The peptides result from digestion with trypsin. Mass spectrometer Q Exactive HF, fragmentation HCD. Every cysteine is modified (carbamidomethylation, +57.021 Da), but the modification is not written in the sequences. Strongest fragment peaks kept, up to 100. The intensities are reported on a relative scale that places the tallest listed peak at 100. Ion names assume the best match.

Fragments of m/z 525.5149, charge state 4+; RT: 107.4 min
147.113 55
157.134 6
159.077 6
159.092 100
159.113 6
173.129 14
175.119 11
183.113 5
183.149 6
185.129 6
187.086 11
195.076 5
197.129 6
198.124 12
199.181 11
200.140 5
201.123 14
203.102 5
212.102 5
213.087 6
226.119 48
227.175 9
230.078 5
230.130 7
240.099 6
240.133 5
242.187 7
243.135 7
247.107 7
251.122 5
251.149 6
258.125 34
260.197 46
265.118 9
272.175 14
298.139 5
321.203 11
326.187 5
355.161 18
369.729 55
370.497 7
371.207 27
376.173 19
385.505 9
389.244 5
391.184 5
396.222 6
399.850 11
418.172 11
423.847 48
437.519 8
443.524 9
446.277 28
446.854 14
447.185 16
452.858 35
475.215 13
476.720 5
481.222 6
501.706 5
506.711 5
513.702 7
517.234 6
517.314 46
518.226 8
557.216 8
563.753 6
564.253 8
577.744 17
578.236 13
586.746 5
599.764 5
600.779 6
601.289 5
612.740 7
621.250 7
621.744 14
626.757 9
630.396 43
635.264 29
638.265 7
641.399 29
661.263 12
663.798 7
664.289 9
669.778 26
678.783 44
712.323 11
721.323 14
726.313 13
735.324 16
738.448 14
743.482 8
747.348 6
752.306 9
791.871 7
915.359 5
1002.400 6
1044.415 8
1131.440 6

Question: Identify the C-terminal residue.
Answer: K, lysine.

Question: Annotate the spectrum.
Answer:
159.092 → immonium W
147.113 → y_1
226.119 → b_2
423.847 → b_11^3
260.197 → y_2
517.314 → y_4
678.783 → b_12^2
630.396 → y_5
452.858 → b_12^3
258.125 → internal AW
635.264 → b_11^2
446.277 → y_3
371.207 → internal IAW
669.778 → b_12-18^2
355.161 → b_3
735.324 → b_13^2
173.129 → internal SI-28
201.123 → internal SI
726.313 → b_13-18^2
198.124 → a_2
199.181 → internal II-28
227.175 → internal II
385.505 → b_10^3
626.757 → b_11-17^2
743.482 → y_6
518.226 → b_4
242.187 → y_2-18
791.871 → b_14^2
230.130 → internal AW-28
157.134 → internal IA-28
185.129 → internal IA
183.113 → internal SI-18

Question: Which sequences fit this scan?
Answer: PQEYNGGRDHDSIIAWLK
Confidence: 0.99
Not ruled out: none close

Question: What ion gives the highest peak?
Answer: The signal at m/z 159.092 is annotated immonium W: the immonium ion of tryptophan.

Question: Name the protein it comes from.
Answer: Protein disulfide-isomerase 2 (pdi-2, Q17770, Caenorhabditis elegans), residues 109 to 126.

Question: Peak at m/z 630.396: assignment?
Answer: The signal at m/z 630.396 corresponds to y_5, namely the last 5 residues (IAWLK), charge 1+.